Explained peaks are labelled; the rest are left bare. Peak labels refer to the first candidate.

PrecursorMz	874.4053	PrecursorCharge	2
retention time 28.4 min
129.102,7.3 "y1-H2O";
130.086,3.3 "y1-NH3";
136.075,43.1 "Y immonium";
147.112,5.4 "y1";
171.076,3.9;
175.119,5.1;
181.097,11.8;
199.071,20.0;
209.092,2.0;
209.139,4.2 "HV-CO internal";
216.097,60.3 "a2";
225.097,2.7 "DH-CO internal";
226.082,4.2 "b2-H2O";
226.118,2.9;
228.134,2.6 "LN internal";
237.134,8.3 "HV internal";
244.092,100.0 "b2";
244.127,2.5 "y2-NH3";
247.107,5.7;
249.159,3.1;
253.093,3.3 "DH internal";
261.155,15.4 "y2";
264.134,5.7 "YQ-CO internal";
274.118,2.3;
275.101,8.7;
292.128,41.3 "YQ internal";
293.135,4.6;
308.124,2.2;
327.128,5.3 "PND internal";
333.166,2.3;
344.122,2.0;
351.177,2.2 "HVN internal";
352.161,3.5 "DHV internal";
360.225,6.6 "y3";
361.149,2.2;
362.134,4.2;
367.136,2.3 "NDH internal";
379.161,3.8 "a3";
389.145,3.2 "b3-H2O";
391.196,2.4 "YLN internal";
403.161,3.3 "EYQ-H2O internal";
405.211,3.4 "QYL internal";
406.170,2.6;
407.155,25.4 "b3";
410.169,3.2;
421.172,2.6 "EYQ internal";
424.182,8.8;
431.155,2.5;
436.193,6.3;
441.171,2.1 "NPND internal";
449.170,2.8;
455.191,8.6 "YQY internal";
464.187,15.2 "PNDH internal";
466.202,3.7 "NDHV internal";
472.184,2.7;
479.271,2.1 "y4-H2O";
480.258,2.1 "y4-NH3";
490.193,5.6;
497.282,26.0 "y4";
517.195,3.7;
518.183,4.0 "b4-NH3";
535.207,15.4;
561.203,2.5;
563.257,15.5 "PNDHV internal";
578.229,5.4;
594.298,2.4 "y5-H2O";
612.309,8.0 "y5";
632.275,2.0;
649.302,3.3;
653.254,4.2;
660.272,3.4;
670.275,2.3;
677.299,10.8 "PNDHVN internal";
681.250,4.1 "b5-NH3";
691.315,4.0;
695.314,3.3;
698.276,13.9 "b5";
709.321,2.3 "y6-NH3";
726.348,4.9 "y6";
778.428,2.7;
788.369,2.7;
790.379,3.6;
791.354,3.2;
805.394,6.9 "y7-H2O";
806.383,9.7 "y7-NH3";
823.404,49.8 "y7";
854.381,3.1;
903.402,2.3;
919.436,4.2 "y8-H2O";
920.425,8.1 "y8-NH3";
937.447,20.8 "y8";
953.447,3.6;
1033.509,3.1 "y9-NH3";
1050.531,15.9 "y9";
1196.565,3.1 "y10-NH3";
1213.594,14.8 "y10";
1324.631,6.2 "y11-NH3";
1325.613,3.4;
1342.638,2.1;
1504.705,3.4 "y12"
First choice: [+57.0215]-GEYQYLNPNDHVNK - 70%
Precursor neutral mass: 1746.796 Da

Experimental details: Taxonomy: Escherichia coli. Enzymatic digestion was performed using trypsin. Measured on Q Exactive (HCD).